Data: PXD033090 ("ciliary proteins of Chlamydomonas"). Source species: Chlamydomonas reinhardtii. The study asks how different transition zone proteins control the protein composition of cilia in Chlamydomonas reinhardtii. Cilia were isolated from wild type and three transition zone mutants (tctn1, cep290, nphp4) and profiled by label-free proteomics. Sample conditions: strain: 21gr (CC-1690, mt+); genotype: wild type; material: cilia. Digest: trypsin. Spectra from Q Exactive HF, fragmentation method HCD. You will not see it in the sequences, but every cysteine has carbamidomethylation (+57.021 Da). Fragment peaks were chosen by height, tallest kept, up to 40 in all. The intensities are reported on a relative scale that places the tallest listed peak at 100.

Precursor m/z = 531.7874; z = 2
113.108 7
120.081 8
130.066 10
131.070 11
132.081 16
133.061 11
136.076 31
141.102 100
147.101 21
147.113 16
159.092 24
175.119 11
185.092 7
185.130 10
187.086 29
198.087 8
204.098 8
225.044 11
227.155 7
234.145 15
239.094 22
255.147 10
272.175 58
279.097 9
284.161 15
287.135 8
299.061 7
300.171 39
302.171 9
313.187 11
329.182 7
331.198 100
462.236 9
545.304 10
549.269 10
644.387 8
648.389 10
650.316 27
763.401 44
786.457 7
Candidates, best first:
#1 LWLTSMPSK (confidence 99%)
Mods: none
Theoretical neutral mass: 1061.5580 Da
Precursor error: +2.2 ppm
Cleavages seen: 7 of 8
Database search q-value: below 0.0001
Measured neutral mass: 1061.560 Da
Order not fixed by the main ion series: L1-W2
Identified fragments: {"y1": 147.11, "imm. W": 159.09, "internal-PS": 185.09, "y2": 234.15, "a2": 272.18, "internal-LTS-H2O": 284.16, "b2": 300.17, "internal-LTS": 302.17, "y3-H2O": 313.19, "y3": 331.20, "y4": 462.24, "y5": 549.27, "y6": 650.32, "y7": 763.40}